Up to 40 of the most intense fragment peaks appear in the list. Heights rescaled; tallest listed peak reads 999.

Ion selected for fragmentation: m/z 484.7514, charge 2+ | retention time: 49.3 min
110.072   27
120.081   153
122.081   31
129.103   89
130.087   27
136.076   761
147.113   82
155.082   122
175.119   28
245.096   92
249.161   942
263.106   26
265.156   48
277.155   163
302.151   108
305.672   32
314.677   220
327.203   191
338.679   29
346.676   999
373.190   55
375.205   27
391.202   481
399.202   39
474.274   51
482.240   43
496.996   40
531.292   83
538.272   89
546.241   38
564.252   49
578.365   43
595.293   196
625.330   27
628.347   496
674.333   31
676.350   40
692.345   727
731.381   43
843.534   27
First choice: YLPGFPM[Oxidation]K
Confidence in the match: 0.99
PTMs: oxidation on M7 | Formula: C47H69N9O11S | Calculated mass: 967.4837 Da | Share of listed intensity explained: 91% | Bond coverage: 5 of 7 | Protein match: Hydroperoxide isomerase ALOXE3 (ALOXE3, Q9BYJ1) | Position in protein: 190-197 | Residues whose order the peaks leave open: Y1-L2, P6-M7
Assignments:
147.113 → y1
391.202 → y3
538.272 → y4
595.293 → y5
692.345 → y6
346.676 → y6²⁺
277.155 → b2
129.103 → y1-H2O
130.087 → y1-NH3
327.203 → y3-CH4SO
373.190 → y3-H2O
474.274 → y4-CH4SO
531.292 → y5-CH4SO
628.347 → y6-CH4SO
314.677 → y6-CH4SO²⁺
249.161 → a2
155.082 → int. PG
245.096 → int. PM[Oxidation]
302.151 → int. PGF
399.202 → int. PGFP
546.241 → int. PGFPM[Oxidation]
120.081 → imm(F)
136.076 → imm(Y)

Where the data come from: The sample originates from Homo sapiens. The sample was digested using trypsin. Which fragmentation method? HCD.